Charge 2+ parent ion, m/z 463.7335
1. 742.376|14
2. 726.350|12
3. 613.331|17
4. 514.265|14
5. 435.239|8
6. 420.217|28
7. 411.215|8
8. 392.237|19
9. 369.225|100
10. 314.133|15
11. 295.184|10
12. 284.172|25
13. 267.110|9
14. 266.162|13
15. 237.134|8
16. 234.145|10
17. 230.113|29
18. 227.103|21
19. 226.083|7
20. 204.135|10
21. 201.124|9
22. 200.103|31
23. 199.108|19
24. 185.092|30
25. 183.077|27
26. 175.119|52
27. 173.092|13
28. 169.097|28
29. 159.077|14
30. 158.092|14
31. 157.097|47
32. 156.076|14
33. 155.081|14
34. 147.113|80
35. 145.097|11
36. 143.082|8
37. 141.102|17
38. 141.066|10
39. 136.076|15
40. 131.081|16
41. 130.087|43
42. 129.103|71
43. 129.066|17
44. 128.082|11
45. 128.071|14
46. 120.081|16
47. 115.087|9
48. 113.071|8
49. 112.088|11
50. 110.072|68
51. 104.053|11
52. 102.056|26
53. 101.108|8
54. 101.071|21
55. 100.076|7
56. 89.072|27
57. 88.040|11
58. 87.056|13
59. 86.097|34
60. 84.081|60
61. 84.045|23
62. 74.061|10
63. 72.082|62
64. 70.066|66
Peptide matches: {"SPEVTEHK": "99%"}
PTMs: none
Calculated monoisotopic mass: 925.4505 Da
Share of listed intensity explained: 49%
Cleavages seen: 6 of 7
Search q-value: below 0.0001
Neutral mass: 925.452 Da
Assigned peaks: imm P at 70.066, imm V at 72.082, imm T at 74.061, imm E-H2O at 84.045, imm K-NH3 at 84.081, imm K at 101.108, imm E at 102.056, imm H at 110.072, y1-H2O at 129.103, y1-NH3 at 130.087, y1 at 147.113, a2 at 157.097, b2 at 185.092, y2-H2O at 266.162, y2 at 284.172, b3 at 314.133, y7-H2O^2 at 411.215, y7^2 at 420.217, y4 at 514.265, y5 at 613.331, y6 at 742.376

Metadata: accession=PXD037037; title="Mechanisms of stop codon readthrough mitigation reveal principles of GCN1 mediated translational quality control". Organisms in this study: Caenorhabditis elegans and Homo sapiens. Protease used: trypsin. For these measurements the instrument was Q Exactive HF and fragmentation was done by HCD.